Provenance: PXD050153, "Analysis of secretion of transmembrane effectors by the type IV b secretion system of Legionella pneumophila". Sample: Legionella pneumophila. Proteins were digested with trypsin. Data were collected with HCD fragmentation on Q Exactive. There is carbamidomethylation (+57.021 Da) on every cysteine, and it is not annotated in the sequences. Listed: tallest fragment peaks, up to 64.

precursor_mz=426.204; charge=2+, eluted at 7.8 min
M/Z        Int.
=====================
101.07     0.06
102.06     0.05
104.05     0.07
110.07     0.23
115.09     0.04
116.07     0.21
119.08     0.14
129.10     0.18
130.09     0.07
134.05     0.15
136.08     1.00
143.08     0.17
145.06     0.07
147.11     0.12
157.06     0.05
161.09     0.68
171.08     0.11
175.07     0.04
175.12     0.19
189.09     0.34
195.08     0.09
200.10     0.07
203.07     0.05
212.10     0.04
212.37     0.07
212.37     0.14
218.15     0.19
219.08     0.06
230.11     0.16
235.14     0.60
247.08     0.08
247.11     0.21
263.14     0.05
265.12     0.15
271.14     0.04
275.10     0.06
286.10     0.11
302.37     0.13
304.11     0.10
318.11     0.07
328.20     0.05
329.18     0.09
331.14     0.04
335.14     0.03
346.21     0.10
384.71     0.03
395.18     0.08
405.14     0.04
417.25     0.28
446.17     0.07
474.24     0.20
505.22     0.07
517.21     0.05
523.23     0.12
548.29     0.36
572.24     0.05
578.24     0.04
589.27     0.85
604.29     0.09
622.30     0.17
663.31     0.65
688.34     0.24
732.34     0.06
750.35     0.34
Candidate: TSDMAQAK
Assignment confidence: highly likely, 90%
Formula: C33H58N10O14S; Bonds covered: 7 of 7; Neutral mass: 850.393 Da; Termini: one end was not made by the enzyme; Order taken from the database: none
Peak assignments: {"101.07": "immonium Q", "104.05": "immonium M", "129.10": "y1-18", "130.09": "y1-17", "147.11": "y1", "161.09": "a2", "171.08": "b2-18", "189.09": "b2", "218.15": "y2", "271.14": "int(AQA)", "286.10": "b3-18", "304.11": "b3", "318.11": "int(DMA)", "328.20": "y3-18", "329.18": "y3-17", "331.14": "int(MAQ)", "346.21": "y3", "405.14": "int(SDMA)", "417.25": "y4", "446.17": "int(DMAQ)", "548.29": "y5", "663.31": "y6", "732.34": "y7-18", "750.35": "y7"}